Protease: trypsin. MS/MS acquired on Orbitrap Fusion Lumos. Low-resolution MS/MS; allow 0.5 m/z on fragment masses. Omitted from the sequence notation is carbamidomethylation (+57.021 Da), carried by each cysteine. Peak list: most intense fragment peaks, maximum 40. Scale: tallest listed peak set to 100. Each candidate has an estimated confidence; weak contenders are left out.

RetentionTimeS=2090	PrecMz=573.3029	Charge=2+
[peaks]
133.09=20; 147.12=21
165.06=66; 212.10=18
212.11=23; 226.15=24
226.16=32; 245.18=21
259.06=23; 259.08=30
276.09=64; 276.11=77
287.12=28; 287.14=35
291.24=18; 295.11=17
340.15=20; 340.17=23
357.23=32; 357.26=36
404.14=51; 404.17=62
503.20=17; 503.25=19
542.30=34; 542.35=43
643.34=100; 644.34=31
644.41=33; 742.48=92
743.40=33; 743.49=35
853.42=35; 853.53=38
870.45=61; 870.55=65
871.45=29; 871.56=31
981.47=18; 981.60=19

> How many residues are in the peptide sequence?
A total of 10 residues.

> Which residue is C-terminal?
Lysine, written K.

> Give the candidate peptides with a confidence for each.
M[Oxidation]QQVTGQLPK, near certain

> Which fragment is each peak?
147.12: y1; 357.26: y3; 542.35: y5; 643.34: y6; 742.48: y7; 870.55: y8; 276.11: b2; 404.17: b3; 503.25: b4; 226.16: y2-H2O; 340.17: y3-NH3; 259.08: b2-NH3; 981.47: b9-H2O; 644.34: y6 13C; 743.40: y7 13C; 871.45: y8 13C

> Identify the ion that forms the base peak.
Ion y6 is the peak at m/z 643.34: the last 6 residues (TGQLPK), charge 1+.

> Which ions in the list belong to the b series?
b2, b3 and b4.

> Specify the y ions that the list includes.
y1, y3, y5, y6, y7 and y8.

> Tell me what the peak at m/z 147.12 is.
You are looking at y1 at m/z 147.12, which corresponds to the last residue (K), charge 1+.